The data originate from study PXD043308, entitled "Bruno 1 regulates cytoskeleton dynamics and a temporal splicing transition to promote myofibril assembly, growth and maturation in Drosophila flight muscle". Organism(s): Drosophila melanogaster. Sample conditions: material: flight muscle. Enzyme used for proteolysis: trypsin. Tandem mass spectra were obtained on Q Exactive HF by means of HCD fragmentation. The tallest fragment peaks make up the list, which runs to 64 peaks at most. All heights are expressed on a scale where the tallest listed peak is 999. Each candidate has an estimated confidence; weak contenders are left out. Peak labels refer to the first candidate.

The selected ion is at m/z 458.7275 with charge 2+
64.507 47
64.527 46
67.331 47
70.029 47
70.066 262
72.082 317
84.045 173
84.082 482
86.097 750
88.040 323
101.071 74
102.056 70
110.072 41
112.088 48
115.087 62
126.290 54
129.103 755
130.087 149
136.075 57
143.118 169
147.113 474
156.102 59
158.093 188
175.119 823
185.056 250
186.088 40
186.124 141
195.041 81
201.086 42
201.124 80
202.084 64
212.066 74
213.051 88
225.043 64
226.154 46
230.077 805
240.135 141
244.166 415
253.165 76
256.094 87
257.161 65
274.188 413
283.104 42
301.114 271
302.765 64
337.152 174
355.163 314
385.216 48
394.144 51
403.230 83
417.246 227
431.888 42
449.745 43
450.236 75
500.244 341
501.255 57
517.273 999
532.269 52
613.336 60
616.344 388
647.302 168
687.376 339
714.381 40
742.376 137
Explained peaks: 175.119 [y_1 +R], 274.188 [y_2 +V], 403.230 [y_3 +E], 517.273 [y_4 +N], 616.344 [y_5 +V], 687.376 [y_6 +A], 230.077 [b_2 +DN], 301.114 [b_3 +A], 158.093 [y_1-NH3], 257.161 [y_2-NH3], 385.216 [y_3-H2O], 500.244 [y_4-NH3], 212.066 [b_2-H2O], 213.051 [b_2-NH3], 283.104 [b_3-H2O], 88.040 [a_1], 202.084 [a_2], 186.088 [int. NA], 72.082 [Imm-V], 84.045 [Imm-E-H2O], 102.056 [Imm-E], 112.088 [Imm-R-NH3]
Best match: DNAVNEVR [99%]
Monoisotopic mass: 915.4410 Da | Error: -0.6 ppm | Bond coverage: 6 of 7 | Source protein: polyribonucleotide nucleotidyltransferase (PNPase, Q5U1D1) | Residues: 307-314 | Organism: Drosophila melanogaster | Order not shown by the fragments: D1-N2